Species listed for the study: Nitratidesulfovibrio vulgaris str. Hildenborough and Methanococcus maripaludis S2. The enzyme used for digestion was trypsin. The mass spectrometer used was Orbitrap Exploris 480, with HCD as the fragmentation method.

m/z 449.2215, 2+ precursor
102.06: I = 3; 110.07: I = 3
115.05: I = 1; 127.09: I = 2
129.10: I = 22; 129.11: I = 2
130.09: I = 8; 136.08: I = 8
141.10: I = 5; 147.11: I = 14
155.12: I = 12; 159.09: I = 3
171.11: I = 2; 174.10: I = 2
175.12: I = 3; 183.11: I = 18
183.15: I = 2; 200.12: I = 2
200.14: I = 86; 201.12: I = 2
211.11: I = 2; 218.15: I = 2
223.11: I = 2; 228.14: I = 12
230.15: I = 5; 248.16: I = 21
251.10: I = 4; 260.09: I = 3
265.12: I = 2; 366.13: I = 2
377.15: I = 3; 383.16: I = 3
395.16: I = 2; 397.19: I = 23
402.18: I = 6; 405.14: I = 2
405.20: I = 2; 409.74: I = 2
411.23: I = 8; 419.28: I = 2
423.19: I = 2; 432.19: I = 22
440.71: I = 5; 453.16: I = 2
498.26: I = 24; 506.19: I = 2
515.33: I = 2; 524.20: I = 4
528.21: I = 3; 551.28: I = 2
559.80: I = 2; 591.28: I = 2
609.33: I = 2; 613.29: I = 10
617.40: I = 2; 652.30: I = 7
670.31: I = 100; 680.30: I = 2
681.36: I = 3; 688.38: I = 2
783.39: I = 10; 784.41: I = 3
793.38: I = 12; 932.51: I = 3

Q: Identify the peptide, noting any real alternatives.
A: NLGDSYTK [0.99]

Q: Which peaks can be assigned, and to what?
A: 129.10 y1-H2O; 130.09 y1-NH3; 136.08 immonium Y; 147.11 y1; 171.11 internal LG; 200.14 a2; 211.11 b2-NH3; 223.11 internal SY-CO; 228.14 b2; 230.15 y2-H2O; 248.16 y2; 251.10 internal SY; 260.09 internal GDS; 265.12 internal YT; 366.13 internal DSY; 383.16 b4-NH3; 411.23 y3; 440.71 precursor-NH3²⁺; 498.26 y4; 613.29 y5; 652.30 y6-H2O; 670.31 y6; 783.39 y7

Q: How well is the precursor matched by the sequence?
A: The deviation from the calculated m/z of 449.2193 is +5.0 ppm.